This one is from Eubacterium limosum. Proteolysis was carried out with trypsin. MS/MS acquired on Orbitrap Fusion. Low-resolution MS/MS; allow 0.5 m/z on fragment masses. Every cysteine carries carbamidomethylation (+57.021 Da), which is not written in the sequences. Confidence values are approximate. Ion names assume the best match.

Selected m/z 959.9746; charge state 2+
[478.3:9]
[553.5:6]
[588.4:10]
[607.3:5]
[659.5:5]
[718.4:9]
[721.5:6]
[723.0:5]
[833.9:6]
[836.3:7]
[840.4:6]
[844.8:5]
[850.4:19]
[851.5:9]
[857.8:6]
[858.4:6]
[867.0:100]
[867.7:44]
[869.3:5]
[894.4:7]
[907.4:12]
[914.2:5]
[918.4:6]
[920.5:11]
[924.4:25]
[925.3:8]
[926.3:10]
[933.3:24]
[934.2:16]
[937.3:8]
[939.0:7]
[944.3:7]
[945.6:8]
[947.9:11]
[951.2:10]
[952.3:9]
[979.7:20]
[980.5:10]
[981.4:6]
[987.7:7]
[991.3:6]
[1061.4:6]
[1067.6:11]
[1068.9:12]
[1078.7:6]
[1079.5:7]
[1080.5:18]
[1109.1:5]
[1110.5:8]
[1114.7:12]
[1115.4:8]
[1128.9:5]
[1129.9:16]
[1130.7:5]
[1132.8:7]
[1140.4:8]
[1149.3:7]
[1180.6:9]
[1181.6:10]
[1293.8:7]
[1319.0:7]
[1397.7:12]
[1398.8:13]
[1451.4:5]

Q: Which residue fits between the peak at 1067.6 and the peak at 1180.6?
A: The separation is 113.0, consistent with leucine or isoleucine (L/I) at residue mass 113.1.

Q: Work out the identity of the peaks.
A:
  478.3 y(4)
  607.3 y(5) +E
  1067.6 y(9)
  1180.6 y(10) +L
  1293.8 y(11) +I
  867.0 y(15)^2
  1068.9 b(10)
  721.5 b(7)-H2O
  1181.6 b(11)-H2O
  951.2 precursor-H2O^2

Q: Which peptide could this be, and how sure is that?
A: SVPVQDILDTMIESESR
Est. probability: 0.99
Close rivals: n/a

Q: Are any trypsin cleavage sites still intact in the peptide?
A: Missed sites: 0.